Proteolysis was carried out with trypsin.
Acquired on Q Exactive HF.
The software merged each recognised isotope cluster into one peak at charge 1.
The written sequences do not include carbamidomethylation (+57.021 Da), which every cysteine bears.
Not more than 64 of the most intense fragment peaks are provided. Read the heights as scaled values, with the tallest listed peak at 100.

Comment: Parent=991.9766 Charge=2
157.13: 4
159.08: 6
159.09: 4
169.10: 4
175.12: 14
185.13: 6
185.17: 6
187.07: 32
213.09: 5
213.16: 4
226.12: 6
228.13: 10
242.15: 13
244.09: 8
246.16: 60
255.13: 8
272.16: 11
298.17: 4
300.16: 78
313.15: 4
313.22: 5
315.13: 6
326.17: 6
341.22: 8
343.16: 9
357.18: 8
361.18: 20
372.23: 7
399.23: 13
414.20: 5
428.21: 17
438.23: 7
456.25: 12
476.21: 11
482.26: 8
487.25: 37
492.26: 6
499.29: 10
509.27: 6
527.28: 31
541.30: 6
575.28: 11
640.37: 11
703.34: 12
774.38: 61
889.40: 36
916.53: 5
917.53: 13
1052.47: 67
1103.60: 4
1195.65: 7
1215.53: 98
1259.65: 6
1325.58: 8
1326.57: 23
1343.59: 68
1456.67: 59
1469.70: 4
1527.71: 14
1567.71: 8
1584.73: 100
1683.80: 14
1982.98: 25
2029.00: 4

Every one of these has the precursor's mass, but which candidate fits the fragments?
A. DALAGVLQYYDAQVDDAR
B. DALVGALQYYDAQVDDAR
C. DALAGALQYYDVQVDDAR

Choose B, DALVGALQYYDAQVDDAR.

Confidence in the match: confident, 99%
Annotation: 175.12 is y1 +R; 246.16 is y2 +A; 361.18 is y3 +D; 476.21 is y4 +D; 575.28 is y5 +V; 703.34 is y6 +Q; 774.38 is y7 +A; 889.40 is y8 +D; 1052.47 is y9 +Y; 1215.53 is y10 +Y; 1343.59 is y11 +Q; 1456.67 is y12 +L; 1527.71 is y13 +A; 1584.73 is y14 +G; 1683.80 is y15 +V; 187.07 is b2 +DA; 300.16 is b3 +L; 399.23 is b4 +V; 456.25 is b5 +G; 527.28 is b6 +A; 640.37 is b7 +L; 1325.58 is y11-H2O; 1326.57 is y11-NH3; 1567.71 is y14-NH3; 438.23 is b5-H2O; 509.27 is b6-H2O; 159.08 is a2; 272.16 is a3; 499.29 is a6; 157.13 is int(AL-CO); 185.13 is int(AL); 185.17 is int(LV-CO); 213.16 is int(LV); 228.13 is int(QV); 242.15 is int(LQ); 315.13 is int(DAQ); 341.22 is int(ALVG); 343.16 is int(QVD); 414.20 is int(DAQV)